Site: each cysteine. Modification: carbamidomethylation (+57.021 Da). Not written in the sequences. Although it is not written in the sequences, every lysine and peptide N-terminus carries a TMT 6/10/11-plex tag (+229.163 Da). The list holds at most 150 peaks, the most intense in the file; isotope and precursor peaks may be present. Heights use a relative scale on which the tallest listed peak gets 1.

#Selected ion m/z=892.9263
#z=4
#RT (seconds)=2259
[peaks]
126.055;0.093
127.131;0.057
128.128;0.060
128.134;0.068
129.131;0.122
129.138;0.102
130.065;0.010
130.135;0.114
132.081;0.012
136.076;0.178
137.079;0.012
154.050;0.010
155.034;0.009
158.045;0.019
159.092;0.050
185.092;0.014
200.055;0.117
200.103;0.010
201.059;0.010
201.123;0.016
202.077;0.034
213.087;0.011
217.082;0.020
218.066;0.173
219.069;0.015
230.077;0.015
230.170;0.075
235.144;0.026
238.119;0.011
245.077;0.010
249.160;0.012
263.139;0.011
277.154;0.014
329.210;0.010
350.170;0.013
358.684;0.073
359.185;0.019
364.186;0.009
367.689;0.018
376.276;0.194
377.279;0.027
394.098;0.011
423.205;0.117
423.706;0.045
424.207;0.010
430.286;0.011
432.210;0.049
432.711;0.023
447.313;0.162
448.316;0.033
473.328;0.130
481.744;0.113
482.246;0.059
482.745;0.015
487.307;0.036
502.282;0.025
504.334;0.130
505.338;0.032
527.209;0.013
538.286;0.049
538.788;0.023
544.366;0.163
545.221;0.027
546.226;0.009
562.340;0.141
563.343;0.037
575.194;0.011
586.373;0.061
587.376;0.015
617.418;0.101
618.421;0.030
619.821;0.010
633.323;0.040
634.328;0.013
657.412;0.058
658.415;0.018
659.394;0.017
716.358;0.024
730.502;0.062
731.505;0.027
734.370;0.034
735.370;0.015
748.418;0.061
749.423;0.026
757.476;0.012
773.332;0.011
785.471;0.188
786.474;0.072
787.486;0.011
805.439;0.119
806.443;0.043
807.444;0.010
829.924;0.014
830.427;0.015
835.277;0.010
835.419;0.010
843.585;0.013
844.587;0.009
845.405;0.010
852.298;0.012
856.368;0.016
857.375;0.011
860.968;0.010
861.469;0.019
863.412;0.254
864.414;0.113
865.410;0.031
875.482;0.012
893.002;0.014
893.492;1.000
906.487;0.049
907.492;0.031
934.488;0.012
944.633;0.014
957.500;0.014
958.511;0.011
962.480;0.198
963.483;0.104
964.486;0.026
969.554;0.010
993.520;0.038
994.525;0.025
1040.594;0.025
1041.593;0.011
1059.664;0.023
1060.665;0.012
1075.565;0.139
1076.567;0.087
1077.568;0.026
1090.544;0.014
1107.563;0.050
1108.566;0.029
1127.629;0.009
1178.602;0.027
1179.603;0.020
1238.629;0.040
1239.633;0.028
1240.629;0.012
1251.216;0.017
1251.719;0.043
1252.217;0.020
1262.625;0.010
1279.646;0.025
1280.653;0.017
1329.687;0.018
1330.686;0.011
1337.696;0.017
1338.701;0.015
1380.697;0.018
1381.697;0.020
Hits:
* SANMTEVLYVTDENDNYTTANSTGWDAK, probability 0.99
Mods: only the fixed ones; Error: +1.2 ppm; Intensity explained: 48%; Bond coverage: 19 of 27; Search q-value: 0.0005; Neutral mass: 3567.676 Da
Assignments: y1+ 376.276; y2+ 447.313; y3+ 562.340; y4+ 748.418; y5+ 805.439; y6+ 906.487; y7+ 993.520; y8+ 1107.563; y9+ 1178.602; y10+ 1279.646; y11+ 1380.697; b3+ 502.282; b4+ 633.323; b5+ 734.370; b6+ 863.412; b7+ 962.480; b8+ 1075.565; b9+ 1238.629; b10+ 1337.696; y2-NH3+ 430.286; y8-NH3+ 1090.544; y10-NH3+ 1262.625; b5-H2O+ 716.358; b6-H2O+ 845.405; a6+ 835.419; a7+ 934.488; internal-VT 201.123; internal-TD 217.082; internal-ND 230.077; internal-YV-CO 235.144; internal-DE 245.077; internal-LY-CO 249.160; internal-YV 263.139; internal-LY 277.154; internal-YVT 364.186; imm(Y) 136.076; imm(W) 159.092; whole tag 230.170; tag reporter 127.131; tag reporter 128.128; tag reporter 128.134; tag reporter 129.131; tag reporter 129.138; tag reporter 130.135; imm(Y) 13C 137.079; y1+ 13C 377.279; y2+ 13C 448.316; y3+ 13C 563.343; b4+ 13C 634.328; b5+ 13C 735.370; y4+ 13C 749.423; y5+ 13C 806.443; y5+ 13C2 807.444; b6+ 13C 864.414; b6+ 13C2 865.410; y6+ 13C 907.492; b7+ 13C 963.483; b7+ 13C2 964.486; y7+ 13C 994.525; b8+ 13C 1076.567; b8+ 13C2 1077.568; y8+ 13C 1108.566; y9+ 13C 1179.603; b9+ 13C 1239.633; b9+ 13C2 1240.629; y10+ 13C 1280.653; b10+ 13C 1338.701; y11+ 13C 1381.697

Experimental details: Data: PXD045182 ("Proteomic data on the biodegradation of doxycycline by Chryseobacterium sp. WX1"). The sample originates from Chryseobacterium sp. P567. Cells lysed in 8 M urea/1% SDS with sonication, BCA quantified, reduced, alkylated, digested; peptides TMT-labelled, pooled, fractionated by high-pH C18 UPLC; fractions analysed on Orbitrap Exploris 480. The sample: strain: WX1; material: cells; time: 24 h; medium: doxycycline degradation medium. Proteolysis: trypsin. Tandem mass spectra were obtained on Orbitrap Exploris 480 by means of HCD fragmentation.